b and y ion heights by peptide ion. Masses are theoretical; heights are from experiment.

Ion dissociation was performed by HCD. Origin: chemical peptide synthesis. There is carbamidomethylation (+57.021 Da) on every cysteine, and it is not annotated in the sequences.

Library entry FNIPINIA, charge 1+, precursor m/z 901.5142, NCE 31
203.139 ... 3 <y2>,
262.119 ... 100 <b2>,
317.182 ... 20 <y3>,
375.203 ... 25 <b3>,
430.266 ... 3 <y4>,
472.255 ... 20 <b4>,
527.319 ... 98 <y5>,
585.340 ... 14 <b5>,
640.403 ... 12 <y6>,
699.382 ... 26 <b6>,
812.466 ... 16 <b7>

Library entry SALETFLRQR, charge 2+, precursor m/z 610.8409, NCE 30
159.076 ... 31 <b2>,
175.119 ... 86 <y1>,
272.160 ... 41 <b3>,
303.178 ... 27 <y2>,
401.203 ... 13 <b4>,
410.743 ... 100 <y6++>,
475.264 ... 8 <y7++>,
531.806 ... 29 <y8++>,
567.325 ... 11 <y9++>,
820.479 ... 13 <y6>,
918.504 ... 11 <b8>,
949.521 ... 11 <y7>,
1046.563 ... 52 <b9>

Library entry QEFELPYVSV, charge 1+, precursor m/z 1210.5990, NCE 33
205.118 ... 25 <y2>,
258.108 ... 99 <b2>,
304.187 ... 26 <y3>,
405.177 ... 75 <b3>,
467.250 ... 8 <y4>,
534.219 ... 100 <b4>,
564.303 ... 96 <y5>,
647.304 ... 30 <b5>,
677.387 ... 19 <y6>

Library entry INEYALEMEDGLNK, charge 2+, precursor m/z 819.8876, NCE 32
147.113 ... 6 <y1>,
228.134 ... 88 <b2>,
261.156 ... 38 <y2>,
357.177 ... 88 <b3>,
374.240 ... 7 <y3>,
431.261 ... 67 <y4>,
520.240 ... 9 <b4>,
546.288 ... 36 <y5>,
591.277 ... 18 <b5>,
675.331 ... 28 <y6>,
704.361 ... 5 <b6>,
806.371 ... 71 <y7>,
935.414 ... 88 <y8>,
1048.498 ... 100 <y9>,
1119.535 ... 99 <y10>,
1265.535 ... 4 <b11>,
1282.598 ... 51 <y11>,
1411.641 ... 27 <y12>,
1525.684 ... 6 <y13>

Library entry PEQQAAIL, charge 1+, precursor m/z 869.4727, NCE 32
227.103 ... 49 <b2>,
355.161 ... 100 <b3>,
483.220 ... 67 <b4>,
554.257 ... 63 <b5>,
625.294 ... 89 <b6>,
643.377 ... 2 <y6>,
738.378 ... 23 <b7>

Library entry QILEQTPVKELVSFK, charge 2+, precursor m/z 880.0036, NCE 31
147.113 ... 25 <y1>,
242.150 ... 53 <b2>,
294.181 ... 24 <y2>,
355.234 ... 23 <b3>,
381.213 ... 57 <y3>,
480.282 ... 18 <y4>,
484.277 ... 17 <b4>,
523.816 ... 6 <y9++>,
574.340 ... 3 <y10++>,
583.824 ... 2 <b10++>,
593.366 ... 16 <y5>,
612.335 ... 7 <b5>,
638.369 ... 7 <y11++>,
640.366 ... 2 <b11++>,
702.890 ... 11 <y12++>,
713.383 ... 9 <b6>,
722.408 ... 14 <y6>,
759.432 ... 48 <y13++>,
815.974 ... 9 <y14++>,
850.503 ... 16 <y7>,
909.504 ... 3 <b8>,
949.572 ... 4 <y8>,
1046.625 ... 100 <y9>,
1147.672 ... 44 <y10>,
1166.642 ... 3 <b10>,
1275.731 ... 25 <y11>,
1279.726 ... 5 <b11>,
1378.794 ... 6 <b12>,
1404.773 ... 32 <y12>,
1465.826 ... 3 <b13>,
1517.857 ... 38 <y13>

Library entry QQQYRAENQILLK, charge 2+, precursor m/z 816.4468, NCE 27
147.113 ... 30 <y1>,
260.197 ... 57 <y2>,
373.281 ... 49 <y3>,
486.365 ... 8 <y4>,
509.739 ... 13 <b8++>,
548.246 ... 3 <b4>,
573.768 ... 82 <b9++>,
630.310 ... 100 <b10++>,
686.852 ... 75 <b11++>,
728.466 ... 12 <y6>,
743.394 ... 24 <b12++>,
752.418 ... 4 <y12++>,
775.385 ... 3 <b6>,
904.427 ... 12 <b7>,
928.546 ... 4 <y8>,
1018.470 ... 4 <b8>,
1146.529 ... 12 <b9>,
1259.613 ... 35 <b10>,
1372.697 ... 35 <b11>,
1485.781 ... 20 <b12>

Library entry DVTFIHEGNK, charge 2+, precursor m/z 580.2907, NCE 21
147.113 ... 5 <y1>,
215.103 ... 29 <b2>,
261.156 ... 2 <y2>,
316.150 ... 19 <b3>,
318.177 ... 8 <y3>,
422.719 ... 11 <y7++>,
447.220 ... 11 <y4>,
463.219 ... 10 <b4>,
473.243 ... 100 <y8++>,
522.777 ... 17 <y9++>,
576.303 ... 10 <b5>,
584.279 ... 37 <y5>,
697.363 ... 26 <y6>,
713.362 ... 9 <b6>,
842.404 ... 7 <b7>,
844.431 ... 28 <y7>,
899.426 ... 1 <b8>,
945.479 ... 37 <y8>,
1013.469 ... 5 <b9>

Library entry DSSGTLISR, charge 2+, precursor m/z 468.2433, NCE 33
175.119 ... 28 <y1>,
203.066 ... 28 <b2>,
262.151 ... 41 <y2>,
295.187 ... 2 <y5++>,
347.120 ... 1 <b4>,
375.235 ... 68 <y3>,
488.319 ... 63 <y4>,
589.367 ... 38 <y5>,
646.388 ... 91 <y6>,
733.420 ... 100 <y7>

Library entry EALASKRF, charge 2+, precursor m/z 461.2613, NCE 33
166.086 ... 25 <y1>,
201.087 ... 32 <b2>,
269.161 ... 4 <y4++>,
304.679 ... 16 <y5++>,
314.171 ... 7 <b3>,
322.187 ... 6 <y2>,
361.221 ... 21 <y6++>,
378.722 ... 17 <b7++>,
396.740 ... 10 <y7++>,
450.282 ... 14 <y3>,
537.314 ... 67 <y4>,
608.352 ... 100 <y5>,
721.436 ... 45 <y6>,
792.473 ... 7 <y7>

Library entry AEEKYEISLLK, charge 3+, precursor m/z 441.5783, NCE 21
147.113 ... 8 <y1>,
201.087 ... 34 <b2>,
230.660 ... 4 <y4++>,
260.197 ... 10 <y2>,
287.202 ... 5 <y5++>,
373.281 ... 7 <y3>,
375.669 ... 9 <b6++>,
432.211 ... 3 <b7++>,
458.225 ... 1 <b4>,
460.313 ... 45 <y4>,
475.727 ... 2 <b8++>,
497.303 ... 10 <y8++>,
561.824 ... 100 <y9++>,
573.397 ... 18 <y5>,
621.288 ... 2 <b5>,
626.345 ... 38 <y10++>,
702.440 ... 6 <y6>,
750.330 ... 30 <b6>,
863.415 ... 4 <b7>,
865.503 ... 12 <y7>,
950.447 ... 2 <b8>,
1063.531 ... 1 <b9>

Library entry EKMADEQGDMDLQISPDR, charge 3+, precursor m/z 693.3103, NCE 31
175.119 ... 32 <y1>,
194.103 ... 3 <y3++>,
258.145 ... 3 <b2>,
387.199 ... 28 <y3>,
389.185 ... 3 <b3>,
474.231 ... 96 <y4>,
575.249 ... 5 <b5>,
587.315 ... 100 <y5>,
625.737 ... 8 <b11++>,
715.373 ... 54 <y6>,
828.457 ... 13 <y7>,
832.351 ... 4 <b7>,
943.484 ... 15 <y8>,
1004.399 ... 14 <b9>,
1074.525 ... 4 <y9>,
1250.466 ... 22 <b11>

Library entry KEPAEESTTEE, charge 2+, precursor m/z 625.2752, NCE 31
148.060 ... 100 <y1>,
258.145 ... 21 <b2>,
277.103 ... 35 <y2>,
342.664 ... 5 <b6++>,
378.151 ... 23 <y3>,
426.235 ... 16 <b4>,
479.198 ... 7 <y4>,
555.277 ... 24 <b5>,
566.230 ... 5 <y5>,
684.320 ... 35 <b6>,
771.352 ... 19 <b7>,
872.400 ... 47 <b8>,
973.447 ... 73 <b9>,
992.405 ... 28 <y9>,
1102.490 ... 60 <b10>

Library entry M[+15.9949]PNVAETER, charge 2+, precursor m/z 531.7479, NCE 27
175.119 ... 11 <y1>,
245.095 ... 28 <b2>,
303.148 ... 3 <y5++>,
304.162 ... 6 <y2>,
359.138 ... 8 <b3>,
405.209 ... 36 <y3>,
409.704 ... 2 <y7++>,
458.230 ... 41 <y8++>,
529.244 ... 5 <b5>,
534.252 ... 37 <y4>,
605.289 ... 100 <y5>,
658.286 ... 3 <b6>,
704.357 ... 34 <y6>,
818.400 ... 50 <y7>,
888.377 ... 2 <b8>,
915.453 ... 35 <y8>